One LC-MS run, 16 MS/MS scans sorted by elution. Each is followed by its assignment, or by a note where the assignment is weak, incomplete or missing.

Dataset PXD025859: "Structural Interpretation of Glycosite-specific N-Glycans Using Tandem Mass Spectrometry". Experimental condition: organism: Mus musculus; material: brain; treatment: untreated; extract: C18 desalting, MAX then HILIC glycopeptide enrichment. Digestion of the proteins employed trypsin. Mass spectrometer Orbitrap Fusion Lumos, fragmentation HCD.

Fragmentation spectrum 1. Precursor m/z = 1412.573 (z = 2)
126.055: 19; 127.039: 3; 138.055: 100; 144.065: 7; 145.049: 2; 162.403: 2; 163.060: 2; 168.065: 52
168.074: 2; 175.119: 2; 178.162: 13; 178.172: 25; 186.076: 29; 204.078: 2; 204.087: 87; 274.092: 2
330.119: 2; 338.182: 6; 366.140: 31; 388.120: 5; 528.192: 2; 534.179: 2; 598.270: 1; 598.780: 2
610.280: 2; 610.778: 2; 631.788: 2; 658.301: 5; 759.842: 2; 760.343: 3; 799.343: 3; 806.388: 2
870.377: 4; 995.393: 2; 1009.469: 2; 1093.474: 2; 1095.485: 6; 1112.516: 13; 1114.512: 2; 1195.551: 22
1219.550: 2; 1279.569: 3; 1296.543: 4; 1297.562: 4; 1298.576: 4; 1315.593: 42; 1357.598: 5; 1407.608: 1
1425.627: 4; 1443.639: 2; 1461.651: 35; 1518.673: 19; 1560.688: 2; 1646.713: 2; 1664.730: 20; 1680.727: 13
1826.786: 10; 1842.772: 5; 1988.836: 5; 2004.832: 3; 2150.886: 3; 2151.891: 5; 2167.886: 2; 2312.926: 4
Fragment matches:
175.119 y1
338.182 y2
598.270 y4
799.343 y6
870.377 y7
138.055 HexNAc fragment oxonium
144.065 HexNAc fragment oxonium
168.065 HexNAc-2H2O oxonium
186.076 HexNAc-H2O oxonium
204.087 HexNAc oxonium
366.140 HexHexNAc oxonium
528.192 Hex2HexNAc oxonium
658.301 Y1²⁺
759.842 Y2²⁺
1112.516 Y0
1315.593 Y1
1461.651 Y1+Fuc
1518.673 Y2
1664.730 Y2+Fuc
1680.727 Y3
1842.772 Y4
2004.832 Y5
760.343 Y2²⁺ 13C
Shortlist:
1) KNASNMEYR with an N-glycan of about 1712 Da, composition not settled [fairly confident]

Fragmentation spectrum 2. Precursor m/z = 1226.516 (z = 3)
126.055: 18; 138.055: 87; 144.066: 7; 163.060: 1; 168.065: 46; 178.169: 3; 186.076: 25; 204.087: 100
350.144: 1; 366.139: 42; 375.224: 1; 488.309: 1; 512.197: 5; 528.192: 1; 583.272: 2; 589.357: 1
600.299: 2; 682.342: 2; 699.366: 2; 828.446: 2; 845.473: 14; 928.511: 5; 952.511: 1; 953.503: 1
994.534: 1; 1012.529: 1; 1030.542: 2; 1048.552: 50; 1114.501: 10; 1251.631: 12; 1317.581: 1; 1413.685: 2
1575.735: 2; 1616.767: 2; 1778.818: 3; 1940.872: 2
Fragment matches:
375.224 y3
488.309 y4
589.357 y5
600.299 b6
699.366 b7
583.272 b6-NH3
682.342 b7-NH3
138.055 HexNAc fragment oxonium
144.066 HexNAc fragment oxonium
168.065 HexNAc-2H2O oxonium
186.076 HexNAc-H2O oxonium
204.087 HexNAc oxonium
366.139 HexHexNAc oxonium
512.197 HexHexNAcFuc oxonium
528.192 Hex2HexNAc oxonium
845.473 Y0
1048.552 Y1
1251.631 Y2
1413.685 Y3
1575.735 Y4
Shortlist:
1) ANATIEVK, glycosylated (about 2832 Da of glycan, composition uncertain) [fairly confident]

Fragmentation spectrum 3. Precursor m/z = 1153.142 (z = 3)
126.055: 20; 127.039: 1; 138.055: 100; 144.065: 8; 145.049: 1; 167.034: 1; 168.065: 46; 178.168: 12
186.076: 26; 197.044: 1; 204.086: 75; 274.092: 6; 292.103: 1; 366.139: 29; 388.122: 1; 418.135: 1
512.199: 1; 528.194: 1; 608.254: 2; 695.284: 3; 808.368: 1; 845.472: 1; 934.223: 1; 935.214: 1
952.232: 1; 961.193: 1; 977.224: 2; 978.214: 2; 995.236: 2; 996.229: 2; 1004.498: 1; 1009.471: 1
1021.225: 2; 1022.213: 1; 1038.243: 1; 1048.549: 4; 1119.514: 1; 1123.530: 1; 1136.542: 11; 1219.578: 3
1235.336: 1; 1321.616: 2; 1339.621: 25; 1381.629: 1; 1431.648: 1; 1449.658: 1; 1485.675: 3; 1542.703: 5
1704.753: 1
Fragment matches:
608.254 y6
695.284 y7
808.368 y8
138.055 HexNAc fragment oxonium
144.065 HexNAc fragment oxonium
168.065 HexNAc-2H2O oxonium
186.076 HexNAc-H2O oxonium
204.086 HexNAc oxonium
366.139 HexHexNAc oxonium
512.199 HexHexNAcFuc oxonium
528.194 Hex2HexNAc oxonium
1136.542 Y0
1339.621 Y1
1485.675 Y1+Fuc
1542.703 Y2
1704.753 Y3
Shortlist:
1) ITNISSDDSGK with an N-glycan of about 2321 Da, composition not settled [fairly confident]

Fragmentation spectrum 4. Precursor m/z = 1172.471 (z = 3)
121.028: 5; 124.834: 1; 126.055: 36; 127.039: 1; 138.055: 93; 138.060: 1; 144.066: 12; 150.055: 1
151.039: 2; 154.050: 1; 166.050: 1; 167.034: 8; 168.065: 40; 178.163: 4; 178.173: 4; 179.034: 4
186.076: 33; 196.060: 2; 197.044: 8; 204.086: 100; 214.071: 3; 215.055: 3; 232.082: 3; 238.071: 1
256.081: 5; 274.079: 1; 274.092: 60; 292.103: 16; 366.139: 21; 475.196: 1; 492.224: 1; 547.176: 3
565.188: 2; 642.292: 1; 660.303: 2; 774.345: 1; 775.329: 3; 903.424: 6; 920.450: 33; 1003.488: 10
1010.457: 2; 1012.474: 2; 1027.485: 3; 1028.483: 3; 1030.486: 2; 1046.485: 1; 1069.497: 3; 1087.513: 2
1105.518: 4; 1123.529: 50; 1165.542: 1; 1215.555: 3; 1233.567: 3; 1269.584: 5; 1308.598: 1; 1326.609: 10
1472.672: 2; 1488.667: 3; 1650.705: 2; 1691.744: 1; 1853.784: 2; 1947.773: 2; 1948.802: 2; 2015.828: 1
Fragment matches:
492.224 y4
660.303 b6
774.345 b7
475.196 y4-NH3
642.292 b6-H2O
138.055 HexNAc fragment oxonium
144.066 HexNAc fragment oxonium
168.065 HexNAc-2H2O oxonium
186.076 HexNAc-H2O oxonium
204.086 HexNAc oxonium
274.092 NeuAc-H2O oxonium
292.103 NeuAc oxonium
366.139 HexHexNAc oxonium
920.450 Y0
1123.529 Y1
1269.584 Y1+Fuc
1326.609 Y2
1472.672 Y2+Fuc
1488.667 Y3
1650.705 Y4
Shortlist:
1) LSVEC[Carbamidomethyl]AN[Glycan:HexNAc6Hex4Fuc1NeuAc2]K [fairly confident]
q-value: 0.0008

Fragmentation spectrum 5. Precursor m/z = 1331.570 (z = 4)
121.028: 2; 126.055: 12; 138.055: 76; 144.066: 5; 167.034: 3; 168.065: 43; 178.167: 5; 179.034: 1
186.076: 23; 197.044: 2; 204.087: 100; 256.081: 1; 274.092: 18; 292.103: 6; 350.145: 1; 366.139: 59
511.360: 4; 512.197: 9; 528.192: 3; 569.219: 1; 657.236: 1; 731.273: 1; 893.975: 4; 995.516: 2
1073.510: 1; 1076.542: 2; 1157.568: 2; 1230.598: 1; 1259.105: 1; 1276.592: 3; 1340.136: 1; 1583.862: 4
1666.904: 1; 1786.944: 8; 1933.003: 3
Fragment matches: no assignments
Shortlist: none found

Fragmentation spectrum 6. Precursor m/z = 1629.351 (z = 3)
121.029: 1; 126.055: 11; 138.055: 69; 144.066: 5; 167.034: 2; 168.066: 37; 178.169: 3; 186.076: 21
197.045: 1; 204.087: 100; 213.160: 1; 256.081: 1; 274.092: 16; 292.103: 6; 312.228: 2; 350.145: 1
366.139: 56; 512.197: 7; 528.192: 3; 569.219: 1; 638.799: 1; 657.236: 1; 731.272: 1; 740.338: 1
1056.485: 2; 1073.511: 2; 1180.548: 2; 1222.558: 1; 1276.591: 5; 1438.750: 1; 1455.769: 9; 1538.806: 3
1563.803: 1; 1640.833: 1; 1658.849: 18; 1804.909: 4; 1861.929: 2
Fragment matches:
1073.511 y10
213.160 b2
312.228 b3
1056.485 y10-NH3
138.055 HexNAc fragment oxonium
144.066 HexNAc fragment oxonium
168.066 HexNAc-2H2O oxonium
186.076 HexNAc-H2O oxonium
204.087 HexNAc oxonium
274.092 NeuAc-H2O oxonium
292.103 NeuAc oxonium
366.139 HexHexNAc oxonium
512.197 HexHexNAcFuc oxonium
528.192 Hex2HexNAc oxonium
657.236 HexHexNAcNeuAc oxonium
1455.769 Y0
1658.849 Y1
1804.909 Y1+Fuc
1861.929 Y2
Shortlist:
1) VLVAPPSEEANTTK plus an N-glycan near 3430 Da; its composition is open [fairly confident]

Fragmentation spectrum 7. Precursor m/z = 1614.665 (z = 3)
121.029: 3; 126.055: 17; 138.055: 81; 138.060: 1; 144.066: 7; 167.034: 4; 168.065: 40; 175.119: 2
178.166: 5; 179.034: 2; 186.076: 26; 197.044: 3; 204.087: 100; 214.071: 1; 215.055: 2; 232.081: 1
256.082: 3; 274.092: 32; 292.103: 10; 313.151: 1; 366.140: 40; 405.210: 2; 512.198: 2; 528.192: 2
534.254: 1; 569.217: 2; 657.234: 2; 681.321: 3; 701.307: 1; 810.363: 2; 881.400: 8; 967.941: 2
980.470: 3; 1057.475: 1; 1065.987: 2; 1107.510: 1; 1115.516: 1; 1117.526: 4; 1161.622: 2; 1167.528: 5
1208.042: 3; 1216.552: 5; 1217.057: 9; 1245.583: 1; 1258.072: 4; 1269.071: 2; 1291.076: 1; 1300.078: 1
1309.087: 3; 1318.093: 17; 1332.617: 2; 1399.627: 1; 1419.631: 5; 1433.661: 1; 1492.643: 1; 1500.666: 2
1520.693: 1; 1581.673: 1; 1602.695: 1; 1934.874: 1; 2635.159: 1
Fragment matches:
175.119 y1
405.210 y3
534.254 y4
681.321 y5
810.363 y6
881.400 y7
980.470 y8
1117.526 y9
1245.583 y10
1332.617 y11
1433.661 y12
1520.693 y13
1065.987 y19²⁺
1115.516 y20²⁺
701.307 b7
1057.475 y19-NH3²⁺
138.055 HexNAc fragment oxonium
144.066 HexNAc fragment oxonium
168.065 HexNAc-2H2O oxonium
186.076 HexNAc-H2O oxonium
204.087 HexNAc oxonium
274.092 NeuAc-H2O oxonium
292.103 NeuAc oxonium
366.140 HexHexNAc oxonium
512.198 HexHexNAcFuc oxonium
528.192 Hex2HexNAc oxonium
657.234 HexHexNAcNeuAc oxonium
1216.552 Y0²⁺
1318.093 Y1²⁺
1419.631 Y2²⁺
1500.666 Y3²⁺
1581.673 Y4²⁺
2635.159 Y1
313.151 internal PNT
1217.057 Y0²⁺ 13C
Shortlist:
1) SDVPNTSPNSTSQHVAEFETER plus an N-glycan near 2409 Da; its composition is open, taking the precursor as the M+1 isotope peak [fairly confident]

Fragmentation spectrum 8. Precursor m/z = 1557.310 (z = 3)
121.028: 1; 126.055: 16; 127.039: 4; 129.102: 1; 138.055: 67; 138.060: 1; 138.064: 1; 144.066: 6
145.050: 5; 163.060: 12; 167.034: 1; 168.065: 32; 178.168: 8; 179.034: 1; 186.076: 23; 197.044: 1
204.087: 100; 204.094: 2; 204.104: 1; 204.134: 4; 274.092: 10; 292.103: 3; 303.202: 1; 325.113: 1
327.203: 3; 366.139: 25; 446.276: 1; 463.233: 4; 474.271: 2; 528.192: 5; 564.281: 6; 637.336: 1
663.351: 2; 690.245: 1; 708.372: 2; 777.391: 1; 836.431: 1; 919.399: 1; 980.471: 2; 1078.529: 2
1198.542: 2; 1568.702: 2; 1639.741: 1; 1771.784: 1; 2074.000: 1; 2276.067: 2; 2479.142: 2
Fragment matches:
204.134 y2
303.202 y3
463.233 y4
564.281 y5
663.351 y6
777.391 y7
327.203 b3
474.271 b4
637.336 b5
708.372 b6
836.431 b8
1078.529 b10
129.102 y1-H2O
446.276 a4
138.055 HexNAc fragment oxonium
144.066 HexNAc fragment oxonium
168.065 HexNAc-2H2O oxonium
186.076 HexNAc-H2O oxonium
204.087 HexNAc oxonium
274.092 NeuAc-H2O oxonium
292.103 NeuAc oxonium
366.139 HexHexNAc oxonium
528.192 Hex2HexNAc oxonium
2276.067 Y1
2479.142 Y2
Shortlist:
1) VINFYAGANQSMNVTC[Carbamidomethyl]VGK with an N-glycan of about 2596 Da, composition not settled, taking the precursor as the M+1 isotope peak [fairly confident]

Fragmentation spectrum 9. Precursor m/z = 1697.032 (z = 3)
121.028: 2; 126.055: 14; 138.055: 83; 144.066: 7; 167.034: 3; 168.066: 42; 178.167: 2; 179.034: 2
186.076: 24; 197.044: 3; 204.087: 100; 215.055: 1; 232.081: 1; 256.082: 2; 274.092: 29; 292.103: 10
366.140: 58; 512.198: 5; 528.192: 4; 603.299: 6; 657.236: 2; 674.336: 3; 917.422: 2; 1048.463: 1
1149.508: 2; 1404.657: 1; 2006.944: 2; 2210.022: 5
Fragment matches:
603.299 y5
674.336 y6
917.422 y8
1048.463 y9
1149.508 y10
1404.657 b13
138.055 HexNAc fragment oxonium
144.066 HexNAc fragment oxonium
168.066 HexNAc-2H2O oxonium
186.076 HexNAc-H2O oxonium
204.087 HexNAc oxonium
274.092 NeuAc-H2O oxonium
292.103 NeuAc oxonium
366.140 HexHexNAc oxonium
512.198 HexHexNAcFuc oxonium
528.192 Hex2HexNAc oxonium
657.236 HexHexNAcNeuAc oxonium
2006.944 Y0
2210.022 Y1
Shortlist:
1) AVISMLNETMNEAPEETK plus an N-glycan near 3082 Da; its composition is open [fairly confident]

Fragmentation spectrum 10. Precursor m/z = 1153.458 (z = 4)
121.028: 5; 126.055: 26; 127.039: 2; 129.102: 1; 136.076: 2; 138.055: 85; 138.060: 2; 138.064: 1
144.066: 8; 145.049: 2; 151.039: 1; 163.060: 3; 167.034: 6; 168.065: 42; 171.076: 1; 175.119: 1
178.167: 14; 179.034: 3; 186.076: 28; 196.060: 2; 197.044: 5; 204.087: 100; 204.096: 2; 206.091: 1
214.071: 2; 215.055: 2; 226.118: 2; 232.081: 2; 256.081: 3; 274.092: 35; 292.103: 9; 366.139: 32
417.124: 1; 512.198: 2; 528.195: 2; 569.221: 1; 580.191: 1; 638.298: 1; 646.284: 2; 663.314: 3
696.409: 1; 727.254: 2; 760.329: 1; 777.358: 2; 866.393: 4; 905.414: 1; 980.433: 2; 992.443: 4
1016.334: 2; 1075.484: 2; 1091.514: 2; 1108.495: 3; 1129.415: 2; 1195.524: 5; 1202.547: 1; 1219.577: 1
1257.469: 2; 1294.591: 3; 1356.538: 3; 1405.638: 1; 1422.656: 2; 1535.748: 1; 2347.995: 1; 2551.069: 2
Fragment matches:
663.314 y6
777.358 y7
905.414 y9
992.443 y10
1091.514 y11
1219.577 y12
417.124 b4
580.191 b5
727.254 b6
1016.334 b8
1129.415 b9
1257.469 b10
1356.538 b11
129.102 y1-H2O
646.284 y6-NH3
760.329 y7-NH3
1202.547 y12-NH3
138.055 HexNAc fragment oxonium
144.066 HexNAc fragment oxonium
168.065 HexNAc-2H2O oxonium
186.076 HexNAc-H2O oxonium
204.087 HexNAc oxonium
274.092 NeuAc-H2O oxonium
292.103 NeuAc oxonium
366.139 HexHexNAc oxonium
512.198 HexHexNAcFuc oxonium
528.195 Hex2HexNAc oxonium
2347.995 Y0
2551.069 Y1
136.076 imm. Y
Shortlist:
1) DEGDYFC[Carbamidomethyl]ELQVSGANPMSSN[Glycan:HexNAc5Hex5Fuc1NeuAc1]K [fairly confident]
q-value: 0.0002

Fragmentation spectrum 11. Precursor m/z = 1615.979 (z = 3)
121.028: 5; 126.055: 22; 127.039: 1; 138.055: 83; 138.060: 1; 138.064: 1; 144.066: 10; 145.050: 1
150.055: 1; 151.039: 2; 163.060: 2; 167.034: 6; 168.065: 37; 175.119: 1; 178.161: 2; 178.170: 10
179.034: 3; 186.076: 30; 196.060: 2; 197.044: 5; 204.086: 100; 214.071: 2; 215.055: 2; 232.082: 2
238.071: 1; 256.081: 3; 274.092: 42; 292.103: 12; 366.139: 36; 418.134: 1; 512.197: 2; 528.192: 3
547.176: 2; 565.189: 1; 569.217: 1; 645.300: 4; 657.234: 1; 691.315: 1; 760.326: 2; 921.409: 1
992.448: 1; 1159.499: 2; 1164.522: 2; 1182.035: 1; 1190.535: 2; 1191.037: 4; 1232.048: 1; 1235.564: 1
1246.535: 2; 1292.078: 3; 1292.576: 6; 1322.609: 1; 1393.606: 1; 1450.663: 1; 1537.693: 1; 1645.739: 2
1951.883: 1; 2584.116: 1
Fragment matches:
175.119 y1
645.300 y5
760.326 y6
1159.499 y10
1246.535 y11
138.055 HexNAc fragment oxonium
144.066 HexNAc fragment oxonium
168.065 HexNAc-2H2O oxonium
186.076 HexNAc-H2O oxonium
204.086 HexNAc oxonium
274.092 NeuAc-H2O oxonium
292.103 NeuAc oxonium
366.139 HexHexNAc oxonium
512.197 HexHexNAcFuc oxonium
528.192 Hex2HexNAc oxonium
657.234 HexHexNAcNeuAc oxonium
1190.535 Y0²⁺
1292.078 Y1²⁺
1393.606 Y2²⁺
1191.037 Y0²⁺ 13C
1292.576 Y1²⁺ 13C
Shortlist:
1) FKLDWLGN[Glycan:HexNAc2Hex10Fuc1NeuAc1]C[Carbamidomethyl]SGLNDDSYGYR at M+2 [fairly confident]
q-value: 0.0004

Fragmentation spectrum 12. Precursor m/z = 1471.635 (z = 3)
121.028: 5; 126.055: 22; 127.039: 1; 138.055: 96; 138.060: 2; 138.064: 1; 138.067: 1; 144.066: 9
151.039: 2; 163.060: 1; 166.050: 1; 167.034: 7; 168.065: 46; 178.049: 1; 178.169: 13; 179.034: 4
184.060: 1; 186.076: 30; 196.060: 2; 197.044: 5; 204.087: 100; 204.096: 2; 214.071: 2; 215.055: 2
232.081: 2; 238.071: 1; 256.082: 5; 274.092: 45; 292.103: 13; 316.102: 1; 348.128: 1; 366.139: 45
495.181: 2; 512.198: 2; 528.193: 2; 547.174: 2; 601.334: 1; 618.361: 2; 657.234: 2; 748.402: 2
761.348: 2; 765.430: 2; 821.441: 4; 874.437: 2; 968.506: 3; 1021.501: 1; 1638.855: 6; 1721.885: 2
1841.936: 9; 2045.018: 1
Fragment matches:
618.361 y5
765.430 y6
761.348 b7
874.437 b8
1021.501 b9
601.334 y5-NH3
748.402 y6-NH3
138.055 HexNAc fragment oxonium
144.066 HexNAc fragment oxonium
168.065 HexNAc-2H2O oxonium
186.076 HexNAc-H2O oxonium
204.087 HexNAc oxonium
274.092 NeuAc-H2O oxonium
292.103 NeuAc oxonium
366.139 HexHexNAc oxonium
512.198 HexHexNAcFuc oxonium
528.193 Hex2HexNAc oxonium
657.234 HexHexNAcNeuAc oxonium
1638.855 Y0
1841.936 Y1
2045.018 Y2
Shortlist:
1) MTQESALIFPFLNK with an N-glycan of about 2774 Da, composition not settled [fairly confident]

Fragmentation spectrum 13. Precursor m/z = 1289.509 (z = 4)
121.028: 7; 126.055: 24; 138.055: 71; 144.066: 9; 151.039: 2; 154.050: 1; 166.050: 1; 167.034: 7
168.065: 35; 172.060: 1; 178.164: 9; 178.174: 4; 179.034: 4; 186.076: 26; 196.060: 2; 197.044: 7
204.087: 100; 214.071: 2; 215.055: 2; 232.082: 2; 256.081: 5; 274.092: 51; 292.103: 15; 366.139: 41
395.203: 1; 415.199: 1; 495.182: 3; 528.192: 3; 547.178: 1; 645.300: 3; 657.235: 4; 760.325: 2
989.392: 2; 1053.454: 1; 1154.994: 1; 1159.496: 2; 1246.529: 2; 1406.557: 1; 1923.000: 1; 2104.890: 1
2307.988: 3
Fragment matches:
395.203 y3
645.300 y5
760.325 y6
989.392 y8
1159.496 y10
1246.529 y11
1406.557 y12
415.199 b3
138.055 HexNAc fragment oxonium
144.066 HexNAc fragment oxonium
168.065 HexNAc-2H2O oxonium
186.076 HexNAc-H2O oxonium
204.087 HexNAc oxonium
274.092 NeuAc-H2O oxonium
292.103 NeuAc oxonium
366.139 HexHexNAc oxonium
528.192 Hex2HexNAc oxonium
657.235 HexHexNAcNeuAc oxonium
2104.890 Y0
2307.988 Y1
Shortlist:
1) LDWLGNC[Carbamidomethyl]SGLNDDSYGYR carrying about 3049 Da of N-glycan of unsettled composition, taking the precursor as the M+1 isotope peak [fairly confident]

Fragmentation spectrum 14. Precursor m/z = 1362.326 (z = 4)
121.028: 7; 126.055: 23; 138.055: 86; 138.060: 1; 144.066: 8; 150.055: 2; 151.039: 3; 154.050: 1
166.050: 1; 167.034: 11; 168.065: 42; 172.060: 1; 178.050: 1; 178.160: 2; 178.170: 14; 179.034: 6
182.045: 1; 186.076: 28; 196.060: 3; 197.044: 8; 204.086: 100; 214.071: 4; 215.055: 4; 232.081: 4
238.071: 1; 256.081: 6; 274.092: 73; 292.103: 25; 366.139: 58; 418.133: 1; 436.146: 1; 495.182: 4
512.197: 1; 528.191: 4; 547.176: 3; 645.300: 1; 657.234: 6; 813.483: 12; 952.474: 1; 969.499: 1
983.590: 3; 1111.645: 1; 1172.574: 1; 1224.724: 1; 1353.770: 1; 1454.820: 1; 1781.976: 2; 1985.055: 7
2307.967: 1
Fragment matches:
813.483 y9
983.590 y11
1111.645 y12
1224.724 y13
1353.770 y14
1454.820 y15
969.499 b9
952.474 b9-NH3
138.055 HexNAc fragment oxonium
144.066 HexNAc fragment oxonium
168.065 HexNAc-2H2O oxonium
186.076 HexNAc-H2O oxonium
204.086 HexNAc oxonium
274.092 NeuAc-H2O oxonium
292.103 NeuAc oxonium
366.139 HexHexNAc oxonium
512.197 HexHexNAcFuc oxonium
528.191 Hex2HexNAc oxonium
657.234 HexHexNAcNeuAc oxonium
1781.976 Y0
1985.055 Y1
Shortlist:
1) NN[Glycan:HexNAc6Hex7Fuc1NeuAc4]VTEIQGIPGAASGLIK at M+1 [fairly confident]
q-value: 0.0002

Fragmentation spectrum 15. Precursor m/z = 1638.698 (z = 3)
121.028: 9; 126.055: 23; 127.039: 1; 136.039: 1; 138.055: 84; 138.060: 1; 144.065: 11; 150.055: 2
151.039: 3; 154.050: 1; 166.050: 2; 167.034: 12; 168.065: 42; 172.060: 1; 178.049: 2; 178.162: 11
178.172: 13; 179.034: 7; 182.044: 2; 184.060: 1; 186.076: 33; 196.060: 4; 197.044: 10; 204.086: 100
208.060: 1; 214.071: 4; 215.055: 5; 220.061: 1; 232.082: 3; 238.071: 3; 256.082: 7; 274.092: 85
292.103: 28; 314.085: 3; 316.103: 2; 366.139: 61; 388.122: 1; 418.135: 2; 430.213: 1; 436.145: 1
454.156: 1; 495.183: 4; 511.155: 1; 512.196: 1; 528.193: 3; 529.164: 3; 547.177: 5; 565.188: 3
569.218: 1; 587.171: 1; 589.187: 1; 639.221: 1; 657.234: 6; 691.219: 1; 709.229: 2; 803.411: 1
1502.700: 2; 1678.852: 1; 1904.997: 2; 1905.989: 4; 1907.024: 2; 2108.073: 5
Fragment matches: no assignments
Shortlist: none found

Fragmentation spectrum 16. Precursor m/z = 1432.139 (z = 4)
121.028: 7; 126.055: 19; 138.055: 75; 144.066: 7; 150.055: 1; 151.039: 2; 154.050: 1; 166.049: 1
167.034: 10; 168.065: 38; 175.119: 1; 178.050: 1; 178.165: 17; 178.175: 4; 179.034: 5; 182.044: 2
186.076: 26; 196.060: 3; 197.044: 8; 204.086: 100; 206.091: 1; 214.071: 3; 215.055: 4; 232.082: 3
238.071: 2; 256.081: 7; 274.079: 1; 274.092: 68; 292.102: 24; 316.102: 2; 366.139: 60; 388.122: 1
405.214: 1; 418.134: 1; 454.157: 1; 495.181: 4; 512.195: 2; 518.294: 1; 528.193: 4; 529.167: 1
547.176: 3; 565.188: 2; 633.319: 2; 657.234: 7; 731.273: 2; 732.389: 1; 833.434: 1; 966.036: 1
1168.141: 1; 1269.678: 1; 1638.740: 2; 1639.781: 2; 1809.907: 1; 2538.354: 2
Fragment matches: no assignments
Shortlist: no peptide assigned